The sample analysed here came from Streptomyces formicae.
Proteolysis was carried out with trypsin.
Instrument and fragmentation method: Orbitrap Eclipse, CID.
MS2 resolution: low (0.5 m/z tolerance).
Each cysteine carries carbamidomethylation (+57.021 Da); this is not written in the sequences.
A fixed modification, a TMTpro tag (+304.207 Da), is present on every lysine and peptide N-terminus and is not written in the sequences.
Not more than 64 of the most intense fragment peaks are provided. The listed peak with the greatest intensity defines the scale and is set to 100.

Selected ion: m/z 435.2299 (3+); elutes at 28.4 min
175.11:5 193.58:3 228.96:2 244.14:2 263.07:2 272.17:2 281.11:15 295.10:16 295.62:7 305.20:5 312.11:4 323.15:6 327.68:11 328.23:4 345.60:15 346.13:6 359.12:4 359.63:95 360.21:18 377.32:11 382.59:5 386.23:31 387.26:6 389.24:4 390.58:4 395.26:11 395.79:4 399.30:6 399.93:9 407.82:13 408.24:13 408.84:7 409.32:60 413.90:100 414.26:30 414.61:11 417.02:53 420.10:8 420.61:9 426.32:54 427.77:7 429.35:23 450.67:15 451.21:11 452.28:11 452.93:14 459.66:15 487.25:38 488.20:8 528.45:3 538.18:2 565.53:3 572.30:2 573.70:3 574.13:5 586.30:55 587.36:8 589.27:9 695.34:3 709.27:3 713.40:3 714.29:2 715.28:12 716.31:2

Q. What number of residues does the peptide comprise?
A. 9 residues in total.

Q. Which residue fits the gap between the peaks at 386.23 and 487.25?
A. A gap of 101.02 fits threonine (T), residue mass 101.05.

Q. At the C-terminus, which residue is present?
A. Arginine, written R.

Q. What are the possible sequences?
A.
1) M[Oxidation]HEVTPGGR 99%

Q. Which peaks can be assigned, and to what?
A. 175.11: y1; 193.58: y4^2+; 244.14: y5^2+; 295.10: b2^2+; 359.63: b3^2+; 386.23: y4; 387.26: y4 M+1; 409.32: b4^2+; 429.35: prec-18^3+; 450.67: b5-18^2+; 459.66: b5^2+; 487.25: y5; 488.20: y5 M+1; 586.30: y6; 587.36: y6 M+1; 589.27: b2; 715.28: y7; 716.31: y7 M+1